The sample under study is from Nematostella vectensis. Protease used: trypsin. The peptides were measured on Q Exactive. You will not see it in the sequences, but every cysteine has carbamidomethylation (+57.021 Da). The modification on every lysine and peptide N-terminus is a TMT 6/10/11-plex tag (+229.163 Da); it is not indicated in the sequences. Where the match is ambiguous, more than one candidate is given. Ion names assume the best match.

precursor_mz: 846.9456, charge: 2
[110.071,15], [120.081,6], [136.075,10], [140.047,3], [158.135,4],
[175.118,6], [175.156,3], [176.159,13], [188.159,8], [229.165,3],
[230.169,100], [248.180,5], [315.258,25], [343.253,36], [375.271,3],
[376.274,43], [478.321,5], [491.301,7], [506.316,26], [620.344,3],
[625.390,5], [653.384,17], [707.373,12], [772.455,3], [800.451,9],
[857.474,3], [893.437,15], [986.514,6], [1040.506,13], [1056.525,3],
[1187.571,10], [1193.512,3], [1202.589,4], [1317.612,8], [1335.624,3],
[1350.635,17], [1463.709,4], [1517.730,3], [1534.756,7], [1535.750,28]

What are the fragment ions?
120.08: immonium F, 136.08: immonium Y, 230.17: whole tag, 315.26: a1, 343.25: b1, 376.27: y1, 478.32: a2, 491.30: y2, 506.32: b2, 620.34: y3, 625.39: a3, 653.38: b3, 707.37: y4, 772.46: a4, 800.45: b4, 857.47: b5, 893.44: y6, 986.51: b6, 1040.51: y7, 1187.57: y8, 1202.59: b8, 1317.61: b9, 1350.64: y9

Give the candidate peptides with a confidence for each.
- IYFFGESEDK [99%]

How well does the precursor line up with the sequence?
Compared with the calculated m/z (846.9479), the error amounts to -2.7 ppm.

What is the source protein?
EF-hand domain-containing protein (NEMVEDRAFT_v1g89117, A7RPR4), residues 204 to 213.

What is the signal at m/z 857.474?
The m/z 857.474 peak is b5, meaning the first 5 residues (IYFFG), charge 1+.

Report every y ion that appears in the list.
y1, y2, y3, y4, y6, y7, y8 and y9.